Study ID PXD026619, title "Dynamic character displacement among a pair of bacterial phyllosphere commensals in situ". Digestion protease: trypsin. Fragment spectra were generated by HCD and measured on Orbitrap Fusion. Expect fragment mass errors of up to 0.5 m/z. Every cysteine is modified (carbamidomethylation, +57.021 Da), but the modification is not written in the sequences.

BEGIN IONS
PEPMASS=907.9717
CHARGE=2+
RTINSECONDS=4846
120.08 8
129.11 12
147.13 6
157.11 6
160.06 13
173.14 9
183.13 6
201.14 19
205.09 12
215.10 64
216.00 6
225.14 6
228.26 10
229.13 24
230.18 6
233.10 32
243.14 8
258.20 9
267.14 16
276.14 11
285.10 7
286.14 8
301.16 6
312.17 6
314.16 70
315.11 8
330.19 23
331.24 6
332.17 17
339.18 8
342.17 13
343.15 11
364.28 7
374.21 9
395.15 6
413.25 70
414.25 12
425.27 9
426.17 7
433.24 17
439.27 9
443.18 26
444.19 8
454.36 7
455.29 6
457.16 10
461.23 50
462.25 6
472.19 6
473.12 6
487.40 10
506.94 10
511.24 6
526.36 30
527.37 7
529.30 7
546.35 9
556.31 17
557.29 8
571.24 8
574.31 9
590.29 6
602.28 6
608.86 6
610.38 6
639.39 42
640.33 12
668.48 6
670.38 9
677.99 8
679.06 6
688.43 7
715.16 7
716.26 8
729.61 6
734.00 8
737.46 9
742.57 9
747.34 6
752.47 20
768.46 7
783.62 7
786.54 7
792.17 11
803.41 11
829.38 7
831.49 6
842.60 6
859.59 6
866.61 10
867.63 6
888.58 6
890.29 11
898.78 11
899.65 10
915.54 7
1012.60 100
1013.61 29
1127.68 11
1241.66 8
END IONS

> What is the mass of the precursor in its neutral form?
1813.929 Da, which is the difference m/z − 1.00728 multiplied by 2.

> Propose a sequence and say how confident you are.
{"MTVELNDPYILIHEK": "99%"}

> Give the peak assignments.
[(1012.60, "y8"), (413.25, "y3"), (314.16, "b3-H2O"), (215.10, "b2-H2O"), (461.23, "b4"), (639.39, "y5"), (233.10, "b2"), (526.36, "y4"), (1013.61, "y8+i"), (443.18, "b4-H2O"), (752.47, "y6"), (556.31, "b5-H2O"), (332.17, "b3"), (433.24, "a4"), (205.09, "a2"), (640.33, "y5+i"), (414.25, "y3+i"), (129.11, "y1-H2O"), (1127.68, "y9"), (792.17, "y13^2"), (803.41, "b7"), (276.14, "y2"), (506.94, "y8^2"), (258.20, "y2-H2O"), (670.38, "b6-H2O"), (742.57, "y12^2"), (546.35, "a5"), (574.31, "b5"), (557.29, "b5-H2O+i"), (1241.66, "y10"), (677.99, "y11^2"), (915.54, "y7"), (527.37, "y4+i"), (688.43, "b6"), (842.60, "y14^2"), (462.25, "b4+i"), (147.13, "y1"), (395.15, "y3-H2O")]

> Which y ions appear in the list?
y1, y2, y3, y4, y5, y6, y7, y8, y9, y10, y11, y12, y13 and y14.

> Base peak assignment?
For m/z 1012.60, the assignment is y8: the last 8 residues (PYILIHEK), charge 1+.